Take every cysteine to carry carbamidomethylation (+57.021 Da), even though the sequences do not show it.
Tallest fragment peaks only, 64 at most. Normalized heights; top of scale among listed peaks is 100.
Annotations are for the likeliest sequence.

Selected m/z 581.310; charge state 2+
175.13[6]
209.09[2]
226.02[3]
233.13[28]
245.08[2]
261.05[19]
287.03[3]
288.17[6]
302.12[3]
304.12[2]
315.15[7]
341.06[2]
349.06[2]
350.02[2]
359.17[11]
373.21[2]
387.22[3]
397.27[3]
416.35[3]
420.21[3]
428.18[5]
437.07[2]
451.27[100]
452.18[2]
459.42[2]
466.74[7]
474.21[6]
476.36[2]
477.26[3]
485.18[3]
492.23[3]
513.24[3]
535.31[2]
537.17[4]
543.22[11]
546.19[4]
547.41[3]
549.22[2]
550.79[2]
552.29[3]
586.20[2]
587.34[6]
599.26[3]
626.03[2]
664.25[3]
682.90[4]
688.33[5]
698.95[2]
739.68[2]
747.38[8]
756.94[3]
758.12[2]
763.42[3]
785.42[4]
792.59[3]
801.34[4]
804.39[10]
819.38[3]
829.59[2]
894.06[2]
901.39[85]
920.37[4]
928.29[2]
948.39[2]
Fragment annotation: 175.13: y1; 288.17: y2; 359.17: y3; 474.21: y4; 587.34: y5; 747.38: y6; 804.39: y7; 901.39: y8; 451.27: y8++; 261.05: b2; 688.33: b6; 397.27: b4-H2O; 785.42: b7-H2O; 233.13: a2; 387.22: a4
Sequences that fit:
#1 FLPGCLDALR [0.99]
Monoisotopic mass: 1160.6012 Da; Explained intensity: 67%; Bond coverage: 8 of 9; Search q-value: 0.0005; From protein: inorganic diphosphatase (CGC20_30685, A0A3S7WRH5); Neutral mass: 1160.605 Da; Stretches of unproven order: F1-L2

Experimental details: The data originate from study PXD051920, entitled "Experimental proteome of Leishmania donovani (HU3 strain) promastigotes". Taxon: Leishmania donovani. Recorded for this sample: strain: HU3; material: promastigote cells; time: mid-logarithmic growth phase; medium: RPMI with 10% fetal bovine serum and hemin. The digesting enzyme was trypsin. Acquired on LTQ Orbitrap Velos. Low-resolution MS/MS; allow 0.5 m/z on fragment masses.